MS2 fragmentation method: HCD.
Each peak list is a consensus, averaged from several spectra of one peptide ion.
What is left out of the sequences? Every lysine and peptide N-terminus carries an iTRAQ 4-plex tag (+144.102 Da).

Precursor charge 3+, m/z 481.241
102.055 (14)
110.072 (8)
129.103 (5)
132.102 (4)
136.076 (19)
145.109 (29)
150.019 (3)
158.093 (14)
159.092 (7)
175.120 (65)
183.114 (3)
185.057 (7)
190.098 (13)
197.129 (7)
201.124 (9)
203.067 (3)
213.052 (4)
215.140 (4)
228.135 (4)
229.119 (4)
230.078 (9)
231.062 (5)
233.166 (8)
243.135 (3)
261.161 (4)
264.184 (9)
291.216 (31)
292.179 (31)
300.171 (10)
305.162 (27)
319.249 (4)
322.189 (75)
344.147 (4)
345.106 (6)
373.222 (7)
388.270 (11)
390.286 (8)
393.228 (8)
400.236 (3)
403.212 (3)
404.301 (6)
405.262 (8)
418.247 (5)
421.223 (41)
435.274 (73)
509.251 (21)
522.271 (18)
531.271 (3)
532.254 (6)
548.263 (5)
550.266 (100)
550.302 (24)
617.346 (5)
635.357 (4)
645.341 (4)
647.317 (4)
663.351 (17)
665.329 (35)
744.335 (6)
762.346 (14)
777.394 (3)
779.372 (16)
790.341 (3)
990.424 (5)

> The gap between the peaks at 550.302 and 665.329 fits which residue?
A difference of 115.027 is observed; it matches aspartate (D), residue mass 115.027.

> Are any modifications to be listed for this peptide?
No, nothing to report.

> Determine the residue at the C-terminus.
Arginine, symbol R.

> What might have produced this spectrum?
{"FEELNDDLFR": "99%"}

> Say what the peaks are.
102.055: imm E, 145.109: tag ion, 158.093: y1-NH3, 175.120: y1, 201.124: internal-DL-CO, 203.067: internal-DD-CO, 215.140: internal-EL-CO, 228.135: internal-LN, 229.119: internal-DL, 230.078: internal-ND, 231.062: internal-DD, 233.166: internal-LF-CO, 243.135: internal-EL, 261.161: internal-LF, 264.184: a1, 292.179: b1, 305.162: y2-NH3, 322.189: y2, 344.147: internal-DDL, 345.106: internal-NDD, 393.228: a2, 403.212: b2-H2O, 418.247: y3-NH3, 421.223: b2, 435.274: y3, 522.271: a3, 532.254: b3-H2O, 550.266: b3, 550.302: y4, 635.357: a4, 645.341: b4-H2O, 647.317: y5-H2O, 663.351: b4, 665.329: y5, 762.346: y6-NH3, 777.394: b5, 779.372: y6, 990.424: b7-NH3

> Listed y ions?
y1, y2, y3, y4, y5 and y6.

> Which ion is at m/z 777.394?
The peak at m/z 777.394 belongs to b5, i.e. the first 5 residues (FEELN), charge 1+.